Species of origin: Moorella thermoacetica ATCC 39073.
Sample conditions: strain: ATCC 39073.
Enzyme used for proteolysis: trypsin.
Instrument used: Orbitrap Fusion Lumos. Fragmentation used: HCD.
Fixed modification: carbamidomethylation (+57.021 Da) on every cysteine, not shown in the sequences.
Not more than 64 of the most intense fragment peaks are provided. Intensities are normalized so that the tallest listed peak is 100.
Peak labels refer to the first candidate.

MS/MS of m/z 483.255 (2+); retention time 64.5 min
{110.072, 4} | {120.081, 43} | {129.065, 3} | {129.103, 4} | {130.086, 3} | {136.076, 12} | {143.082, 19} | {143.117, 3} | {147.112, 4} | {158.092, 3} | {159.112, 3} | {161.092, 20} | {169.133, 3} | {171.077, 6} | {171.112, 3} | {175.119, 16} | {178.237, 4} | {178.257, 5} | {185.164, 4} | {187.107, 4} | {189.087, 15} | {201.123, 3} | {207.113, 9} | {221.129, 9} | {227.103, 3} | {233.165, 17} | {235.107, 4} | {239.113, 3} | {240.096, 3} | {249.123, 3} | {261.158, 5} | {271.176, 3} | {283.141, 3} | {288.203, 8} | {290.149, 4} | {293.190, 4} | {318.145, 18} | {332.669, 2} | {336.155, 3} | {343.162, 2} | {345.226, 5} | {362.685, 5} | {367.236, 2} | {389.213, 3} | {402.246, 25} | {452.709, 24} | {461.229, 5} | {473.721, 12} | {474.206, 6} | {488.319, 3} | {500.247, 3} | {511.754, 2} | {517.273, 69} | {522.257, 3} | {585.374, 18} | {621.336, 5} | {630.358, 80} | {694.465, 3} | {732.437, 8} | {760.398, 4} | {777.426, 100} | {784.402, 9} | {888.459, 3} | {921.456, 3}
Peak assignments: 175.119 y1 +R; 288.203 y2 +L; 402.246 y3 +N; 517.273 y4 +D; 630.358 y5 +L; 777.426 y6 +F; 389.213 y6++; 189.087 b2 +ST; 336.155 b3 +F; 158.092 y1-NH3; 271.176 y2-NH3; 500.247 y4-NH3; 760.398 y6-NH3; 171.077 b2-H2O; 318.145 b3-H2O; 161.092 a2; 221.129 int TF-CO; 233.165 int FL-CO; 249.123 int TF; 261.158 int FL; 343.162 int LDN; 120.081 Imm-F
Best candidate: STFLDNLR - confident, 99%
Chemical formula: C42H68N12O14
Explained intensity: 67%
Cleavages seen: 6 of 7
Measured neutral mass: 964.495 Da
Order taken from the database: S1-T2
Probable second peptide in the scan: EQGLTHYFEIGR/3 at m/z 483.91, with 345.226 y3; 621.336 y5; 784.402 y6; 921.456 y7